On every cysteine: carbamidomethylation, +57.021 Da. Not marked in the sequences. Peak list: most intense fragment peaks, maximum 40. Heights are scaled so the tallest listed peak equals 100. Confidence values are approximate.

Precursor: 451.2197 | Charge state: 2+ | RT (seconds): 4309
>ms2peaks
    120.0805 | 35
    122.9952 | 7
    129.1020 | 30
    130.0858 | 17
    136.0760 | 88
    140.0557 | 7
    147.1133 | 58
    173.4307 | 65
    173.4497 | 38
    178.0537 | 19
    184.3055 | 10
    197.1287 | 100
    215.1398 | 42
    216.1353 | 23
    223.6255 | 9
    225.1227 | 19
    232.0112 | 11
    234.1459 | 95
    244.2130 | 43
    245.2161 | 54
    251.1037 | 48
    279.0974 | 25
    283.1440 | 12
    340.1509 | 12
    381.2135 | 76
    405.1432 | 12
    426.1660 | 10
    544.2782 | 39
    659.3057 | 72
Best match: ELDYFSK (99%)
Formula: C42H60N8O14
Monoisotopic mass: 900.4229 Da
Precursor error: +2.2 ppm
Intensity explained: 64%
Protein's organism: Mus musculus
Precursor neutral mass: 900.425 Da
Order not shown by the fragments: E1-L2
Fragment ions:
- 234.1459: y2
- 136.0760: imm(Y)
- 381.2135: y3
- 659.3057: y5
- 147.1133: y1
- 251.1037: internal DY-CO
- 215.1398: a2
- 544.2782: y4
- 120.0805: imm(F)
- 129.1020: y1-H2O
- 279.0974: internal DY
- 216.1353: y2-H2O
- 225.1227: b2-H2O
- 130.0858: y1-NH3
- 340.1509: b3-H2O
- 426.1660: internal DYF

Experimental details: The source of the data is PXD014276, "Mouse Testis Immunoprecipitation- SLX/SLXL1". The sample analysed here came from Mus musculus. Sample conditions: material: testis lysate; treatment: SLX/SLXL1 antibody immunoprecipitation. Digestion: trypsin. Which fragmentation method? HCD.